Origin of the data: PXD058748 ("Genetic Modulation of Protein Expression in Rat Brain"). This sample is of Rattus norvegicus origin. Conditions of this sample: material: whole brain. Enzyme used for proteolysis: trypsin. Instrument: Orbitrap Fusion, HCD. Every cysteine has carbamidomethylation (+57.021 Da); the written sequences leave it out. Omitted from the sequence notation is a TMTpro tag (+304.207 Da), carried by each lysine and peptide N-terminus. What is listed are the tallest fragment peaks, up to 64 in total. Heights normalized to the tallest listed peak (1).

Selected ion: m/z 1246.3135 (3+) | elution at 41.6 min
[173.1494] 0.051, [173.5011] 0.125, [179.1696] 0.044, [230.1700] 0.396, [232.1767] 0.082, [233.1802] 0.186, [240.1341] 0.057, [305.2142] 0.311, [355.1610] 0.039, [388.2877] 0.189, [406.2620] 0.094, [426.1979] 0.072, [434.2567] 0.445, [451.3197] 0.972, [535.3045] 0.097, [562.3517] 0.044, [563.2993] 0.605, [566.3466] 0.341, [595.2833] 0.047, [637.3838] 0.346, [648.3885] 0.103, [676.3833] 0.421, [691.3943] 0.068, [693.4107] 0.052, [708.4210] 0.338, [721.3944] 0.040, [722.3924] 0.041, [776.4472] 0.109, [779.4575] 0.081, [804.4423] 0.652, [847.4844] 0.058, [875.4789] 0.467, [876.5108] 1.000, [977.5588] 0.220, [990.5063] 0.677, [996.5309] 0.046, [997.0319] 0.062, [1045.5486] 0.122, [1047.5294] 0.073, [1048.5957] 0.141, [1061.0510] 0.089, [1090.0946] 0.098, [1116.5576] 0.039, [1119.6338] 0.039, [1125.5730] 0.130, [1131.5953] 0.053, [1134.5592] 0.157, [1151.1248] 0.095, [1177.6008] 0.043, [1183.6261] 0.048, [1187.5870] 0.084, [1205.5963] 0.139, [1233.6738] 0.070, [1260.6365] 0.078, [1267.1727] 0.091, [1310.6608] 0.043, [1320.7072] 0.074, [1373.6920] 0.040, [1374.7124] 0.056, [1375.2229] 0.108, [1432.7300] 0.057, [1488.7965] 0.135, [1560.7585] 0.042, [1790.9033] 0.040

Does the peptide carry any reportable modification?
None.

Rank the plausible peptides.
- EELQANGSAPAADKEEPASGGAATPAAADK | secure, 99%

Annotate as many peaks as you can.
y6 = 876.51, y1 = 451.32, b4 = 804.44, b2 = 563.30, b5 = 875.48, b1 = 434.26, b3 = 676.38, y3 = 637.38, y2 = 566.35, y4 = 708.42, whole tag = 305.21, y7 = 977.56, y8 = 1048.60, y14 = 1488.80, a4 = 776.45, y24²⁺ iso1 = 1375.22, a3 = 648.39, y17²⁺ = 1090.09, a2 = 535.30, a1 = 406.26, y21²⁺ = 1267.17, b9-NH3 = 1187.59, y5 = 779.46, y12 = 1320.71, int(PAAAD) = 426.20, y11 = 1233.67, y4-NH3 = 691.39, a5 = 847.48, int(APA) = 240.13, y24²⁺ = 1374.71, int(KE) = 562.35, y9 = 1119.63, int(PAAD) = 355.16, b8-NH3 = 1116.56

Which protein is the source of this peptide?
Myristoylated alanine-rich C-kinase substrate (Marcks, P30009), residues 56 to 85.

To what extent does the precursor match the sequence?
m/z (calc) = 1246.3197; error = -5.0 ppm.

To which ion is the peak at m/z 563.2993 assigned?
The peak at m/z 563.2993 belongs to b2, i.e. the first 2 residues (EE), charge 1+.